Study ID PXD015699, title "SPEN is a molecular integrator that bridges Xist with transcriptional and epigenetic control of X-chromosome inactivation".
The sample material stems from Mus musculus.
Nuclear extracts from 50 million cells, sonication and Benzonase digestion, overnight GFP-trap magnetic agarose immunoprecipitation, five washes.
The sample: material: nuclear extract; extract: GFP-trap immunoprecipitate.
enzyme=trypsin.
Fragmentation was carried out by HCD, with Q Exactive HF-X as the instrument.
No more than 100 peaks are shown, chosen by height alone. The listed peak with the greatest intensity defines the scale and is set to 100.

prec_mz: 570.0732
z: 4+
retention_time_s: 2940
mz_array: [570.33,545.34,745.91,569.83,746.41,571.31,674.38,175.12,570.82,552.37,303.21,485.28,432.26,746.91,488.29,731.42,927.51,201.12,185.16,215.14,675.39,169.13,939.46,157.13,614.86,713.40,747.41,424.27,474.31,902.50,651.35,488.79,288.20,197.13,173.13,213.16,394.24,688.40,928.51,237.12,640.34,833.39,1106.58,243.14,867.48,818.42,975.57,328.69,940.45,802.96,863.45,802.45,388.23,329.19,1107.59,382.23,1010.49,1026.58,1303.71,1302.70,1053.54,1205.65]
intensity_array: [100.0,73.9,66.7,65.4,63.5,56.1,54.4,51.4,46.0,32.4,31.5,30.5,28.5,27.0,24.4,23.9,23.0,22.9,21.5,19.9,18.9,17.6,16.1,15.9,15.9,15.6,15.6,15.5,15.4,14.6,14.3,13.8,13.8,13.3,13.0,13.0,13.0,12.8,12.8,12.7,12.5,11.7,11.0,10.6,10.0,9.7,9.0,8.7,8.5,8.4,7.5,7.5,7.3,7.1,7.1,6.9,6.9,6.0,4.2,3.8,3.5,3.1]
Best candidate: RAPVKPPTQPVGFDLEIEKR 0.99
PTMs: none
Monoisotopic mass: 2276.2641 Da
Precursor error: -0.2 ppm
Intensity explained: 53%
Backbone bonds with an ion: 13 of 19
Protein match: Targeting protein for Xklp2 (Tpx2, A2APB8)
Position in protein: 421-440
Protein's organism: Mus musculus
Measured neutral mass: 2276.264 Da
Peak identities: 169.13 -> int. PV-CO, 175.12 -> y1, 197.13 -> int. PV, 303.21 -> y2, 328.69 -> y5-H2O++, 329.19 -> y5-H2O++ isotope, 394.24 -> y6++, 424.27 -> b4, 432.26 -> y3, 488.29 -> b9++, 488.79 -> b9++ isotope, 545.34 -> y4, 552.37 -> b5, 614.86 -> b12++, 674.38 -> y5, 675.39 -> y5 isotope, 688.40 -> b13++, 745.91 -> b14++, 746.41 -> b14++ isotope, 746.91 -> b14++ 2nd isotope, 747.41 -> b14++ 3rd isotope, 802.45 -> b15++, 802.96 -> b15++ isotope, 863.45 -> y15++, 902.50 -> y7, 927.51 -> y16++, 975.57 -> b9, 1106.58 -> y9, 1107.59 -> y9 isotope, 1205.65 -> y10, 1302.70 -> y11